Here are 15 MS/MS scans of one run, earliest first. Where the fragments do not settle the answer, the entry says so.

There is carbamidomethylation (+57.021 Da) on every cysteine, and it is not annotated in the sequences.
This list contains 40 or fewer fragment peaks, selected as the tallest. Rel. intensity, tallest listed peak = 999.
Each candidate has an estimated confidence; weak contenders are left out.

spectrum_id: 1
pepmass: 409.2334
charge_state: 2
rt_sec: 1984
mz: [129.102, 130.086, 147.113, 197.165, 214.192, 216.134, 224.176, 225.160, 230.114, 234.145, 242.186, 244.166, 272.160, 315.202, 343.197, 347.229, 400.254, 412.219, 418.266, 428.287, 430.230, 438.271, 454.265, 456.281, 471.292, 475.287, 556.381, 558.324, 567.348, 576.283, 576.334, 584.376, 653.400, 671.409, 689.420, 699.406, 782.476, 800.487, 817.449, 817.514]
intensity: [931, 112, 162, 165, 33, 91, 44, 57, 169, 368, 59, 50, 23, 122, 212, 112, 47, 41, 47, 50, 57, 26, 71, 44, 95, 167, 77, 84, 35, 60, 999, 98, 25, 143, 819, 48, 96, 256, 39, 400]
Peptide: KLNMSPK
Probability correct: 0.90
Other possibilities: none in contention
PTMs: none; Measured neutral mass: 816.452 Da
Matched peaks: 129.102 (y(1)-H2O) | 130.086 (y(1)-NH3) | 147.113 (y(1)) | 214.192 (a(2)) | 224.176 (b(2)-H2O) | 225.160 (b(2)-NH3) | 242.186 (b(2)) | 244.166 (y(2)) | 576.283 (y(5))
Probable co-eluting peptide: KLTGAISK (2+), giving 234.145 (y(2)) | 347.229 (y(3)) | 400.254 (b(4)) | 418.266 (y(4)) | 471.292 (b(5)) | 475.287 (y(5)) | 576.334 (y(6)) | 584.376 (b(6)) | 671.409 (b(7)) | 689.420 (y(7))

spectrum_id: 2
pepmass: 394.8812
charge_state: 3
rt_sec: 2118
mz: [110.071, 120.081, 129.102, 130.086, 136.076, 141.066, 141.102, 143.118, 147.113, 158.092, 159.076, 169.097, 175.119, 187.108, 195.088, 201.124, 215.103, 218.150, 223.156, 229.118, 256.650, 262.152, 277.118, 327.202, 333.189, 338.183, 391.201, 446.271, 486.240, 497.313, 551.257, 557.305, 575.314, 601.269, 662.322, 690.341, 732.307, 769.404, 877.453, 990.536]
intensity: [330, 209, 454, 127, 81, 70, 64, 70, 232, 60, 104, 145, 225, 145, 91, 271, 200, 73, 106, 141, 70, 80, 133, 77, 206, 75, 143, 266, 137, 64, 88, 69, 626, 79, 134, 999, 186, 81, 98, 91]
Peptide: KIGDHQLPM[+15.9949]K
Probability correct: 0.90
Other possibilities: none in contention
PTMs: oxidation on M9; Measured neutral mass: 1181.622 Da
Matched peaks: 110.071 (imm H) | 129.102 (y(1)-H2O) | 130.086 (y(1)-NH3) | 141.102 (b(3)-H2O++) | 147.113 (y(1)) | 277.118 (y(2)-NH3) | 327.202 (y(3)-CH4SO) | 391.201 (y(3)) | 662.322 (b(6)-NH3) | 769.404 (y(6)) | 877.453 (y(8)-CH4SO) | 990.536 (y(9)-CH4SO)

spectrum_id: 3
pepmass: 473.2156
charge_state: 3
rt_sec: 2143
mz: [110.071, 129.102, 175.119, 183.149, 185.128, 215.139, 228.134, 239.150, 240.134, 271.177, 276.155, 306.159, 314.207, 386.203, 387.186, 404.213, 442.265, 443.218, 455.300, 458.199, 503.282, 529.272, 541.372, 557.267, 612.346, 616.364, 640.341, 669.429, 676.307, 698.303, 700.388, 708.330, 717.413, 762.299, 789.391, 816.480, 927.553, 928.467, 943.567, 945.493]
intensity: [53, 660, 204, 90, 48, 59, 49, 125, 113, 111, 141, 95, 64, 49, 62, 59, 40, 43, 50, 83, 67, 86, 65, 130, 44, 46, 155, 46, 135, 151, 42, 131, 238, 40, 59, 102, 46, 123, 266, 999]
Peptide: REDGVVGM[+15.9949]DMHR
Probability correct: 0.85
Other possibilities: none in contention
PTMs: oxidation on M8; Measured neutral mass: 1416.625 Da
Matched peaks: 110.071 (imm H) | 175.119 (y(1)) | 443.218 (y(3)) | 458.199 (b(4)) | 529.272 (a(5)) | 557.267 (b(5)) | 698.303 (y(6)-CH4SO) | 762.299 (y(6))

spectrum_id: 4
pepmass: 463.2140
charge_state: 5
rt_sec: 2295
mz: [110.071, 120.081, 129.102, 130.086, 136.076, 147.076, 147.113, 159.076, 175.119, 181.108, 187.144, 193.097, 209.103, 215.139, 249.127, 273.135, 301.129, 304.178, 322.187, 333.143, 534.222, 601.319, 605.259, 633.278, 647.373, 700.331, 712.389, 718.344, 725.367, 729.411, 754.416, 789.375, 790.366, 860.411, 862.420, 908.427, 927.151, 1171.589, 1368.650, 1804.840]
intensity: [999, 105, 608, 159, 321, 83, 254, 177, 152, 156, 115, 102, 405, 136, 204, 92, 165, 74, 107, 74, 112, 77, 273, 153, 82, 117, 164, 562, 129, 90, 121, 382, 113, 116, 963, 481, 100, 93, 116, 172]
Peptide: DAGYTPIENKEESHEDNHVK
Probability correct: 0.60
Other possibilities: none in contention
Measured neutral mass: 2311.034 Da
Matched peaks: 110.071 (imm H) | 129.102 (y(1)-H2O) | 130.086 (y(1)-NH3) | 136.076 (imm Y) | 147.113 (y(1)) | 159.076 (a(2)) | 605.259 (b(6)) | 700.331 (b(7)-H2O) | 718.344 (b(7)) | 860.411 (y(7)-H2O) | 1804.840 (y(15))

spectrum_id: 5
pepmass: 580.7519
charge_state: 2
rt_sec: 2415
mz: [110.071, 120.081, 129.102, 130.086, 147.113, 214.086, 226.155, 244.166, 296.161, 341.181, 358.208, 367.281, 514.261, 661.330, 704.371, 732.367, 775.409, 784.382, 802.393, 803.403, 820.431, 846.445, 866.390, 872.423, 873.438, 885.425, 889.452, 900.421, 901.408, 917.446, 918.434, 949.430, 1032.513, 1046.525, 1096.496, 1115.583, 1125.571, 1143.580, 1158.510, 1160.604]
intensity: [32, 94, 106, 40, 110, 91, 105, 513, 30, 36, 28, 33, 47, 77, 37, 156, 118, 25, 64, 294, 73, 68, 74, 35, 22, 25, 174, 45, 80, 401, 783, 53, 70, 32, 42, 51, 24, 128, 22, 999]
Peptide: FM[+15.9949]EM[+15.9949]NESLK
Probability correct: 0.90
Other possibilities: none in contention
PTMs: oxidation on M2 and oxidation on M4; Measured neutral mass: 1159.489 Da
Matched peaks: 120.081 (imm F) | 129.102 (y(1)-H2O) | 130.086 (y(1)-NH3) | 147.113 (y(1)) | 802.393 (y(7)-CH4SO) | 866.390 (y(7)) | 949.430 (y(8)-CH4SO)

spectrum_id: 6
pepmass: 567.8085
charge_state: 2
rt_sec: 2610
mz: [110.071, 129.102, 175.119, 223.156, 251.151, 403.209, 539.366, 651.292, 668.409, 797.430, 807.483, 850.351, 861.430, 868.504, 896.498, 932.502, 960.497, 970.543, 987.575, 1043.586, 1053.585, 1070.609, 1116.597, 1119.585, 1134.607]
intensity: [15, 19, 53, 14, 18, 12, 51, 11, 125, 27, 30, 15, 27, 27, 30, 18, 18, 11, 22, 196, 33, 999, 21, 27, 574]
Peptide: M[+15.9949]YRPSPLVR
Probability correct: 0.90
Other possibilities: none in contention
PTMs: oxidation on M1; Measured neutral mass: 1133.602 Da
Matched peaks: 175.119 (y(1)) | 403.209 (b(3)-CH4SO) | 651.292 (b(5)) | 668.409 (y(6)) | 797.430 (b(7)-CH4SO) | 807.483 (y(7)-NH3) | 861.430 (b(7)) | 896.498 (b(8)-CH4SO) | 932.502 (a(8)) | 960.497 (b(8)) | 970.543 (y(8)-NH3) | 987.575 (y(8)) | 1134.607 (parent)

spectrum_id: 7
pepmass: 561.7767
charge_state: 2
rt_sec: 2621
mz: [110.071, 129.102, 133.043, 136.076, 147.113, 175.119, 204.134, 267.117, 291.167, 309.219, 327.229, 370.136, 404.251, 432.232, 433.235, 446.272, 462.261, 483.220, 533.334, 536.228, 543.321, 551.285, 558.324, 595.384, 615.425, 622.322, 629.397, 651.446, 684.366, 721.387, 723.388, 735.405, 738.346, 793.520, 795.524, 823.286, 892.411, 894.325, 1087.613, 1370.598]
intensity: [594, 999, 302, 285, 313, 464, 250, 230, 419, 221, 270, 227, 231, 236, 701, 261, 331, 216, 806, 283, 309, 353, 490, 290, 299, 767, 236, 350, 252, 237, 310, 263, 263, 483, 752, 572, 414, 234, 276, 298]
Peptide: EGSNLAM[+15.9949]ISGK
Probability correct: 0.99
Other possibilities: none in contention
PTMs: oxidation on M7; Measured neutral mass: 1121.539 Da
Matched peaks: 129.102 (y(1)-H2O) | 147.113 (y(1)) | 204.134 (y(2)) | 291.167 (y(3)) | 370.136 (b(4)-H2O) | 404.251 (y(4)) | 483.220 (b(5)-H2O) | 551.285 (y(5)) | 558.324 (y(6)-CH4SO) | 622.322 (y(6)) | 735.405 (y(7))

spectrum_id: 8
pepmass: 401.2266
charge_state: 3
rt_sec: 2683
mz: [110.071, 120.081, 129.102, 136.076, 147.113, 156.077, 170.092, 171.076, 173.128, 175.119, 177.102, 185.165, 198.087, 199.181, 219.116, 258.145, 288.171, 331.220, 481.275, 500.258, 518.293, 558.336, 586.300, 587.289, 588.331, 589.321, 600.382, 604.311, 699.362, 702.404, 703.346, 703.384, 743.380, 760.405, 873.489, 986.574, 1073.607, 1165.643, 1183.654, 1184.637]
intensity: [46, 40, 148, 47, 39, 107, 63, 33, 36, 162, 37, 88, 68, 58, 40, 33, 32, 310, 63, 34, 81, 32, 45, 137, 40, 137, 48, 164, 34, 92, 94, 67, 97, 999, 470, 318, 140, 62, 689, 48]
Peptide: QSLIGVSADRR
Probability correct: 0.99
Other possibilities: none in contention
PTMs: none; Measured neutral mass: 1200.658 Da
Matched peaks: 175.119 (y(1)) | 198.087 (b(2)-H2O) | 258.145 (internal VSA) | 331.220 (y(2)) | 481.275 (b(5)-H2O) | 500.258 (y(4)-NH3) | 586.300 (y(5)-H2O) | 587.289 (y(5)-NH3) | 604.311 (y(5)) | 703.384 (y(6)) | 743.380 (y(7)-NH3) | 760.405 (y(7)) | 873.489 (y(8)) | 986.574 (y(9)) | 1073.607 (y(10))

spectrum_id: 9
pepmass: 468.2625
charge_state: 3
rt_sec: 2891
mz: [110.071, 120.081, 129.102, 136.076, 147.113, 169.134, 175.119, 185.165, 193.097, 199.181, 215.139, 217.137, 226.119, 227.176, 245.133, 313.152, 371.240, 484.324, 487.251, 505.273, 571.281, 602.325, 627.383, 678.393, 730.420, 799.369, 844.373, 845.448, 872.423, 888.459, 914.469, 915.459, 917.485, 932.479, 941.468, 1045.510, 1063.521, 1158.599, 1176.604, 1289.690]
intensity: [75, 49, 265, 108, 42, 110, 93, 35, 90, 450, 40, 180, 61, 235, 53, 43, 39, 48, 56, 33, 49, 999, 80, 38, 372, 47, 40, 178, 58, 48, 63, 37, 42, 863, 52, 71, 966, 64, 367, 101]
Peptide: ILIMSDKPQTTR
Probability correct: 0.99
Other possibilities: none in contention
PTMs: none; Measured neutral mass: 1401.766 Da
Matched peaks: 175.119 (y(1)) | 199.181 (a(2)) | 217.137 (internal IM-CO) | 226.119 (internal PQ) | 227.176 (b(2)) | 245.133 (internal IM) | 505.273 (y(4)) | 602.325 (y(5)) | 730.420 (y(6)) | 845.448 (y(7)) | 914.469 (y(8)-H2O) | 915.459 (y(8)-NH3) | 932.479 (y(8)) | 1045.510 (y(9)-H2O) | 1063.521 (y(9)) | 1158.599 (y(10)-H2O) | 1176.604 (y(10)) | 1289.690 (y(11))

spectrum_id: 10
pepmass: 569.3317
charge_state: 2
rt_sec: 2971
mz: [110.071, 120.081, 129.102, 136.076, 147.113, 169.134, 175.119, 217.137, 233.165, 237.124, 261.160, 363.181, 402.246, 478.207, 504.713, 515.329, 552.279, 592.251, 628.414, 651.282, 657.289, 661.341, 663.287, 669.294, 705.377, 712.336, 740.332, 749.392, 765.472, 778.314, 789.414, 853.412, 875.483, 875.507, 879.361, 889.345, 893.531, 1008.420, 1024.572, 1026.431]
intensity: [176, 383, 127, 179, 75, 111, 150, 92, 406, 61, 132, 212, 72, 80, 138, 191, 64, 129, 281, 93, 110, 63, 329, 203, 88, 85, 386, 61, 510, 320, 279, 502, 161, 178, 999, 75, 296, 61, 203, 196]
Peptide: LMQHLLVQR
Probability correct: 0.99
Other possibilities: none in contention
PTMs: none; Measured neutral mass: 1136.649 Da
Matched peaks: 110.071 (imm H) | 175.119 (y(1)) | 217.137 (a(2)) | 402.246 (y(3)) | 515.329 (y(4)) | 628.414 (y(5)) | 765.472 (y(6)) | 893.531 (y(7)) | 1024.572 (y(8))
Probable co-eluting peptide: HATGTSNAIPVSEM[+15.9949]FK (3+), giving 147.113 (y(1)) | 657.289 (y(5)) | 669.294 (b(7)) | 740.332 (b(8)) | 853.412 (b(9))

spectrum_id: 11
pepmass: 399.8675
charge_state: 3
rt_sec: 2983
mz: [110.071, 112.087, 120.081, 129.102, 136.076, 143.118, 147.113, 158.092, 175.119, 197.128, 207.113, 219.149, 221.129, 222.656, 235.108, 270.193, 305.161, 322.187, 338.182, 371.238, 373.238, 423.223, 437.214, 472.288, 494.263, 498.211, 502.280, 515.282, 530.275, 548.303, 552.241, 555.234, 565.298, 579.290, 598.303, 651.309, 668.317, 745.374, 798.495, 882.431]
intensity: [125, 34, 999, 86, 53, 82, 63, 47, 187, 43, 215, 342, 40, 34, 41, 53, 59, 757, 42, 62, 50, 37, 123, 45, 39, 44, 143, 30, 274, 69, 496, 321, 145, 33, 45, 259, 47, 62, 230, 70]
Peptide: RLMEIGCYR
Probability correct: 0.99
Other possibilities: none in contention
PTMs: only the fixed ones; Measured neutral mass: 1196.581 Da
Matched peaks: 112.087 (imm R-NH3) | 136.076 (imm Y) | 158.092 (y(1)-NH3) | 175.119 (y(1)) | 270.193 (b(2)) | 322.187 (b(5)++) | 338.182 (y(2)) | 373.238 (a(3)) | 498.211 (y(3)) | 502.280 (a(4)) | 530.275 (b(4)) | 555.234 (y(4)) | 668.317 (y(5))

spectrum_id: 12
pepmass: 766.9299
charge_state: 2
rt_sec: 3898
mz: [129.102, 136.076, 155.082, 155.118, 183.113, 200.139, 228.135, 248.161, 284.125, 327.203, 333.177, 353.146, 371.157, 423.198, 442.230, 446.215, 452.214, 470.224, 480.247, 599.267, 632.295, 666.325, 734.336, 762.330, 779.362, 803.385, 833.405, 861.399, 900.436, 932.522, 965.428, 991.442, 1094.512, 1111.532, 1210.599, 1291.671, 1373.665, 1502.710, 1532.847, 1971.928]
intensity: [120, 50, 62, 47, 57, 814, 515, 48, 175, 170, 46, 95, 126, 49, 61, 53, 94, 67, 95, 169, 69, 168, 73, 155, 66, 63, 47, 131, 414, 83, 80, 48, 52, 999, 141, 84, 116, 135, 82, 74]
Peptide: KIDMIWNGLTITK
Probability correct: 0.90
Other possibilities: none in contention
PTMs: none; Measured neutral mass: 1531.845 Da
Matched peaks: 129.102 (y(1)-H2O) | 248.161 (y(2)) | 442.230 (b(7)-H2O++) | 932.522 (y(8)) | 1291.671 (y(11)) | 1532.847 (parent)

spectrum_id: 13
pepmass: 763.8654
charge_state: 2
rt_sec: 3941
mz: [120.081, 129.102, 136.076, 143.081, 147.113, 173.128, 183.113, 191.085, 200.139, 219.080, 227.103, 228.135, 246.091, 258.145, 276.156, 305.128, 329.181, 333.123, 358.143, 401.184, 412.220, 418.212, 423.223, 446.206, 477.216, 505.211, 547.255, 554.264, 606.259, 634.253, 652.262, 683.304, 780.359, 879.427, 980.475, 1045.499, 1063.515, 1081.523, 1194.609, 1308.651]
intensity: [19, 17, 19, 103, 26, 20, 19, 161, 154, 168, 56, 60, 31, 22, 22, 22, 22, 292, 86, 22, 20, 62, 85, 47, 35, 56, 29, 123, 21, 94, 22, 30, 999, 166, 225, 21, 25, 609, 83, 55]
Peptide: SMNITTVPEMFEK
Probability correct: 0.99
Other possibilities: none in contention
PTMs: none; Measured neutral mass: 1525.716 Da
Matched peaks: 120.081 (imm F) | 129.102 (y(1)-H2O) | 147.113 (y(1)) | 191.085 (a(2)) | 200.139 (internal NI-CO) | 219.080 (b(2)) | 227.103 (internal PE) | 228.135 (internal NI) | 246.091 (internal MN) | 258.145 (y(2)-H2O) | 276.156 (y(2)) | 305.128 (a(3)) | 329.181 (internal NIT) | 333.123 (b(3)) | 358.143 (internal PEM) | 418.212 (a(4)) | 423.223 (y(3)) | 446.206 (b(4)) | 505.211 (internal PEMF) | 547.255 (b(5)) | 554.264 (y(4)) | 634.253 (internal PEMFE) | 683.304 (y(5)) | 780.359 (y(6)) | 879.427 (y(7)) | 980.475 (y(8)) | 1063.515 (y(9)-H2O) | 1081.523 (y(9)) | 1194.609 (y(10)) | 1308.651 (y(11))

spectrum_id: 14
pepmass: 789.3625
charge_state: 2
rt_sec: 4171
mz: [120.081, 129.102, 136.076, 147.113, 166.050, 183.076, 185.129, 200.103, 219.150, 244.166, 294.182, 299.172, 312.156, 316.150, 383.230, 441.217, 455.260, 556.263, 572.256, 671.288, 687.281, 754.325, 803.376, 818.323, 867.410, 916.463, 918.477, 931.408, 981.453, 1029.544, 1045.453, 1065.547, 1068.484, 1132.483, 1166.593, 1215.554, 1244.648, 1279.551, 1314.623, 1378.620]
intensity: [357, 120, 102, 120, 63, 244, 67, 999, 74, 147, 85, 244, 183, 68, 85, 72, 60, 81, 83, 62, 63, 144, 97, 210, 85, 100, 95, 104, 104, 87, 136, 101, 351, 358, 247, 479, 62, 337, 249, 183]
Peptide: AQVFSNIMDMM[+15.9949]FK
Probability correct: 0.85
Other possibilities: AQVFSNIM[+15.9949]DMMFK, probability 0.05
The site of the modification is ambiguous.
PTMs: oxidation on M11; Measured neutral mass: 1576.710 Da
Matched peaks, taking the likeliest candidate: 120.081 (imm F) | 129.102 (y(1)-H2O) | 147.113 (y(1)) | 183.076 (b(2)-NH3) | 200.103 (b(2)) | 294.182 (y(2)) | 299.172 (b(3)) | 441.217 (y(3)) | 572.256 (y(4)) | 687.281 (y(5)) | 754.325 (y(6)-CH4SO) | 818.323 (y(6)) | 867.410 (y(7)-CH4SO) | 931.408 (y(7)) | 981.453 (y(8)-CH4SO) | 1045.453 (y(8)) | 1068.484 (y(9)-CH4SO) | 1132.483 (y(9)) | 1215.554 (y(10)-CH4SO) | 1279.551 (y(10)) | 1314.623 (y(11)-CH4SO) | 1378.620 (y(11))

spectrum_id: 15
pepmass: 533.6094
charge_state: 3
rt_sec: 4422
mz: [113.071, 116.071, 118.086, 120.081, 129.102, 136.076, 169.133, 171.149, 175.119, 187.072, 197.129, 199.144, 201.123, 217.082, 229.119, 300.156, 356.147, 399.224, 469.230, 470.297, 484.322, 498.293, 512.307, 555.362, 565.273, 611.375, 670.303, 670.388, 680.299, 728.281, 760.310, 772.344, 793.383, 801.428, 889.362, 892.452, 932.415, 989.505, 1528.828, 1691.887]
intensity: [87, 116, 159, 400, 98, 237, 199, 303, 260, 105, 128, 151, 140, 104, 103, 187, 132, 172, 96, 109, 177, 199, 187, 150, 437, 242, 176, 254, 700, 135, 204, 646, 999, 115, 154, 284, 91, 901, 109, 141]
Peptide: SEIPEELMDALVPR
Probability correct: 0.90
Other possibilities: none in contention
PTMs: none; Measured neutral mass: 1597.806 Da
Matched peaks: 175.119 (y(1)) | 217.082 (b(2)) | 484.322 (y(4)) | 555.362 (y(5)) | 670.388 (y(6)) | 801.428 (y(7))
Probable co-eluting peptide: VVEGLLPVLDNFER (3+), giving 199.144 (b(2)) | 498.293 (b(5)) | 565.273 (y(4)) | 611.375 (b(6)) | 680.299 (y(5)) | 793.383 (y(6)) | 892.452 (y(7)) | 989.505 (y(8))

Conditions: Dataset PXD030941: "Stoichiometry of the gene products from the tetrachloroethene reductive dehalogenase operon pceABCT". Digestion: trypsin. The mass spectrometer was Orbitrap Exploris 480.